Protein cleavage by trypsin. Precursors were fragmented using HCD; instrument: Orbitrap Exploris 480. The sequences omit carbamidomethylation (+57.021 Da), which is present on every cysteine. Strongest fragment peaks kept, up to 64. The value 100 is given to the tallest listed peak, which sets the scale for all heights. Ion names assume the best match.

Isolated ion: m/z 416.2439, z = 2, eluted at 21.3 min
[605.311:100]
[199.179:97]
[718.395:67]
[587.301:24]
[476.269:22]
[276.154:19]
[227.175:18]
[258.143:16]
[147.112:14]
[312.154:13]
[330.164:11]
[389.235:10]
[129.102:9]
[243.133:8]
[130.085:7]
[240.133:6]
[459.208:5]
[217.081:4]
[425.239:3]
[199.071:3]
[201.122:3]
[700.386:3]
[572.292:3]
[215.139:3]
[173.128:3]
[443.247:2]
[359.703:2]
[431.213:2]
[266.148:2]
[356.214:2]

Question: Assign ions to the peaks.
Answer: y1-18 (129.102), y1-17 (130.085), y1 (147.112), SL-28 internal (173.128), ES-18 internal (199.071), a2 (199.179), SL internal (201.122), IE-28 internal (215.139), ES internal (217.081), b2 (227.175), IE internal (243.133), y2-18 (258.143), y2 (276.154), IES-18 internal (312.154), IES internal (330.164), b3 (356.214), y6(2+) (359.703), y3 (389.235), b4-18 (425.239), b4 (443.247), ESLE internal (459.208), y4 (476.269), y5-18 (587.301), y5 (605.311), y6-18 (700.386), y6 (718.395)

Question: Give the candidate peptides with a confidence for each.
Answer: IIESLEK
How sure: very high, 98%

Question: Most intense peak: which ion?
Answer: The ion y5 gives the peak at m/z 605.311; it corresponds to the last 5 residues (ESLEK), charge 1+.

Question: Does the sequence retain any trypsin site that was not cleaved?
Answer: None present.

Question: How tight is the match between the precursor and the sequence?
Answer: Calculated m/z 416.2447 implies an error of -2.0 ppm.